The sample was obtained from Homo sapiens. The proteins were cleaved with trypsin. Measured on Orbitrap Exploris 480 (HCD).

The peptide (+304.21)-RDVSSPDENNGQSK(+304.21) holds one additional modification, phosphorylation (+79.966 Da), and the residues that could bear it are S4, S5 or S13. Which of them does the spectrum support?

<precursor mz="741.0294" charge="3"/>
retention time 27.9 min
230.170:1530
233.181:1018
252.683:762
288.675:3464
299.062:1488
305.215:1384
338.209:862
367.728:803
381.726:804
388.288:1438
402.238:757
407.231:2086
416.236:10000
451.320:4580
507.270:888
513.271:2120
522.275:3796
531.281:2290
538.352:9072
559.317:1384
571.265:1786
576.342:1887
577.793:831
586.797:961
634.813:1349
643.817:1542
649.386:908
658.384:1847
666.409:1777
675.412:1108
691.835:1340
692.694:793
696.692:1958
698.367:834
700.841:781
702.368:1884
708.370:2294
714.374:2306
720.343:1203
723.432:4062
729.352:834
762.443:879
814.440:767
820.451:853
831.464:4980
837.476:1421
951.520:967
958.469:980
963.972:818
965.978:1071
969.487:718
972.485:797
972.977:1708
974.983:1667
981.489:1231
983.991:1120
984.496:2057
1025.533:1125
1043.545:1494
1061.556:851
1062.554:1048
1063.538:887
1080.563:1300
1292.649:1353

When tested against b4 2+ at 381.726 and b4 at 762.443, the placement at S5 holds and the placement at S4 does not. The modification must be on S5, not on S13, to fit y2 at 538.352, b7 2+ at 571.265 and y4 at 723.432. The site is S5, that is, (+304.21)-RDVSS(+79.97)PDENNGQSK(+304.21).

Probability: 99%
Annotated peaks: {"288.675": "b2 2+", "305.215": "intact tag", "338.209": "b3 2+", "381.726": "b4 2+", "416.236": "b5-H3PO4 2+", "451.320": "y1", "522.275": "b7-H3PO4 2+", "538.352": "y2", "559.317": "b2-NH3", "571.265": "b7 2+", "576.342": "b2", "586.797": "b8-H3PO4 2+", "643.817": "b9-H3PO4 2+", "649.386": "y3-NH3", "658.384": "b3-NH3", "666.409": "y3", "675.412": "b3", "700.841": "b10-H3PO4 2+", "708.370": "prec-H3PO4 3+", "723.432": "y4", "729.352": "b11-H3PO4 2+", "762.443": "b4", "820.451": "y5-NH3", "831.464": "b5-H3PO4", "837.476": "y5", "951.520": "y6", "1043.545": "b7-H3PO4", "1062.554": "y7-H2O", "1063.538": "y7-NH3", "1080.563": "y7", "1292.649": "y9"}